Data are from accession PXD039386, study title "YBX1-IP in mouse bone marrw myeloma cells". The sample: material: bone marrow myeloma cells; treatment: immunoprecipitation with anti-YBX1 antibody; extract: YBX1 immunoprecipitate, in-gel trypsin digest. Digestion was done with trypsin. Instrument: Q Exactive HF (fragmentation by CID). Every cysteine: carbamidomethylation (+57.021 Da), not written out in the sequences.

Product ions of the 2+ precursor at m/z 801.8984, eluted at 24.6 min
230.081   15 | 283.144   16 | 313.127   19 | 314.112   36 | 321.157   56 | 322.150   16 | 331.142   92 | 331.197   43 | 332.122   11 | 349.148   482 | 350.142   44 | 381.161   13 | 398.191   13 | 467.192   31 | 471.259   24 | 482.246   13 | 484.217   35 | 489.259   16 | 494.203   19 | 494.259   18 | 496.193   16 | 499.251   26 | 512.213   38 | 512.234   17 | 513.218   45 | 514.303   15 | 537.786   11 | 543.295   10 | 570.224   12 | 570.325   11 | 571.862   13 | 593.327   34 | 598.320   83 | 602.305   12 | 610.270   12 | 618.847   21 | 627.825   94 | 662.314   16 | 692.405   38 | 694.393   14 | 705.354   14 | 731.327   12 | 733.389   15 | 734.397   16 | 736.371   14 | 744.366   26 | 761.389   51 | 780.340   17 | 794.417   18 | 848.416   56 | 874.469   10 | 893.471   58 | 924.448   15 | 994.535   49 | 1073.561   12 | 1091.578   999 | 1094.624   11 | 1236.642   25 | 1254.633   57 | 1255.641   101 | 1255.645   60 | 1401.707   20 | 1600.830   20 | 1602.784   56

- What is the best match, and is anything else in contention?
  {"NSFYPTSNVVYSPK": "almost certain"}

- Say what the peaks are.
  a3 at 321.157, b3-H2O at 331.142, y3 at 331.197, b3-NH3 at 332.122, b3 at 349.148, a4 at 484.217, y9-NH3++ at 489.259, b4-H2O at 494.203, y4 at 494.259, PTSNV internal at 499.251, b4 at 512.213, y10-NH3++ at 537.786, y5 at 593.327, PTSNVV internal at 598.320, y11++ at 627.825, y6 at 692.405, y13-NH3++ at 736.371, y8 at 893.471, y9 at 994.535, y10-H2O at 1073.561, y10 at 1091.578, y11-H2O at 1236.642, y11 at 1254.633, y11 isotope at 1255.645, y12 at 1401.707, parent at 1602.784

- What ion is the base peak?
  m/z 1091.578 is labelled y10, which refers to the last 10 residues (PTSNVVYSPK), charge 1+.

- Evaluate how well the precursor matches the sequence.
  Theoretical m/z 801.8936; mass error +6.0 ppm.

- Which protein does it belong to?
  Keratin-associated protein 15-1 (Krtap15-1, Q9QZU5), residues 27 to 40.

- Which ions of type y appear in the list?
  y3, y4, y5, y6, y8, y9, y10, y11 and y12.